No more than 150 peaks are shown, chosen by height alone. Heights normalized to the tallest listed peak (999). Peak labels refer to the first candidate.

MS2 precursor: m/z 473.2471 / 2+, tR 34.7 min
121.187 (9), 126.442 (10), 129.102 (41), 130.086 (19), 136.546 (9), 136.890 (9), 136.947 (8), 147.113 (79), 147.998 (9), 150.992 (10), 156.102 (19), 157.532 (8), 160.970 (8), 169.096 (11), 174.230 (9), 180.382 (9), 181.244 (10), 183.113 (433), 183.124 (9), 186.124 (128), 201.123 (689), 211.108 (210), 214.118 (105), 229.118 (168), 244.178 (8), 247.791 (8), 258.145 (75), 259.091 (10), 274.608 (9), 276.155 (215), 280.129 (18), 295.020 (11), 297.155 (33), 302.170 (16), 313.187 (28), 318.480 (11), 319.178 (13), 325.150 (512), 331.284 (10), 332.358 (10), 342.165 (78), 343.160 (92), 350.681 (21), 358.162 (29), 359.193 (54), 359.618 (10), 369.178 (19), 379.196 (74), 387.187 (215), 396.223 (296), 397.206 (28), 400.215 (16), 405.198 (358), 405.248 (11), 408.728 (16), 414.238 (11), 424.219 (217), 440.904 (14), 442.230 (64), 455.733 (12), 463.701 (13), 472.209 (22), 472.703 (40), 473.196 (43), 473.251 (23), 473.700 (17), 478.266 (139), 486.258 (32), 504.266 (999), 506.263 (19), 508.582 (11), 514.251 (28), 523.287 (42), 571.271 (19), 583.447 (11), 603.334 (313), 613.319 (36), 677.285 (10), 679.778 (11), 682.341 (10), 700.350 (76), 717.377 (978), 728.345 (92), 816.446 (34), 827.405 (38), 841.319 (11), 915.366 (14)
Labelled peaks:
* 129.10 = y1-H2O
* 130.09 = y1-NH3
* 147.11 = y1
* 186.12 = internal-VN-CO
* 201.12 = a2
* 211.11 = b2-H2O
* 214.12 = internal-VN
* 229.12 = b2
* 258.15 = y2-H2O
* 259.09 = internal-EE
* 276.16 = y2
* 302.17 = y5 2+
* 313.19 = internal-VNV
* 325.15 = b3-H2O
* 343.16 = b3
* 350.68 = y6-NH3 2+
* 358.16 = internal-VEE
* 359.19 = y6 2+
* 387.19 = y3-H2O
* 400.22 = y7-NH3 2+
* 405.20 = y3
* 408.73 = y7 2+
* 424.22 = b4-H2O
* 442.23 = b4
* 473.25 = p 2+
* 486.26 = y4-H2O
* 504.27 = y4
* 523.29 = b5-H2O
* 603.33 = y5
* 700.35 = y6-NH3
* 717.38 = y6
* 816.45 = y7
Candidate sequences:
  EVNVVEEK | 0.99
Mods: none; Error: -1.9 ppm; Share of listed intensity explained: 76%; Backbone bonds with an ion: 7 of 7; Organism: Schizosaccharomyces pombe; Measured neutral mass: 944.480 Da

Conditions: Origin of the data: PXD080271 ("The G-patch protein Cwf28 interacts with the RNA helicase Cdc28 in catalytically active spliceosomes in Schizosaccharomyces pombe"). The sample under study is from Schizosaccharomyces pombe. Sample conditions: strain: h- cwf28-TAP::KanMX4; genotype: Cwf28 C-terminally TAP-tagged; material: tandem affinity purification eluate from cells; treatment: bait: Cwf28-TAP; medium: YE + 5S, 32 °C; extract: tandem affinity purification, tryptic digest. The protease here was trypsin. Which instrument and fragmentation? LTQ Orbitrap Elite and HCD.